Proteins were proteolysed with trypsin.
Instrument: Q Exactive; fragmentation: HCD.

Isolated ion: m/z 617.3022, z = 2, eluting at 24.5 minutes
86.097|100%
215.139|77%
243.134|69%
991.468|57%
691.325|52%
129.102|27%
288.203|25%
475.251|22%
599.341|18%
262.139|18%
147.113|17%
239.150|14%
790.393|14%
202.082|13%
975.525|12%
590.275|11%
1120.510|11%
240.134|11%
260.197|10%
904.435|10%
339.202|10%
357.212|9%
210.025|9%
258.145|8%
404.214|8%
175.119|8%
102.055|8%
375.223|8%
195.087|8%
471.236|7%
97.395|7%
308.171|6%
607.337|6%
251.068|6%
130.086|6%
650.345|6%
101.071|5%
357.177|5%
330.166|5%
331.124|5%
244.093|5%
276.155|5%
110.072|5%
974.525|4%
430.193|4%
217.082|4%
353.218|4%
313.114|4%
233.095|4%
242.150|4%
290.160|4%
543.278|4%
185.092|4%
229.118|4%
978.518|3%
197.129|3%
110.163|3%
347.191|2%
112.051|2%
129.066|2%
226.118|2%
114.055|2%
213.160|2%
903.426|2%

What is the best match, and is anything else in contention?
IESNVTDAGAEK [0.99]

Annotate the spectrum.
m/z 86.097: imm L/I
m/z 215.139: a2
m/z 243.134: b2
m/z 991.468: y10
m/z 691.325: y7
m/z 129.102: y1-H2O
m/z 475.251: y5
m/z 147.113: y1
m/z 790.393: y8
m/z 202.082: int SN
m/z 590.275: y6
m/z 1120.510: y11
m/z 904.435: y9
m/z 258.145: y2-H2O
m/z 404.214: y4
m/z 102.055: imm E
m/z 130.086: y1-NH3
m/z 101.071: int AG-CO
m/z 330.166: b3
m/z 331.124: int ESN
m/z 244.093: int DAG
m/z 276.155: y2
m/z 430.193: int ESNV
m/z 217.082: int ES
m/z 313.114: int ESN-H2O
m/z 543.278: b5
m/z 347.191: y3
m/z 129.066: int AG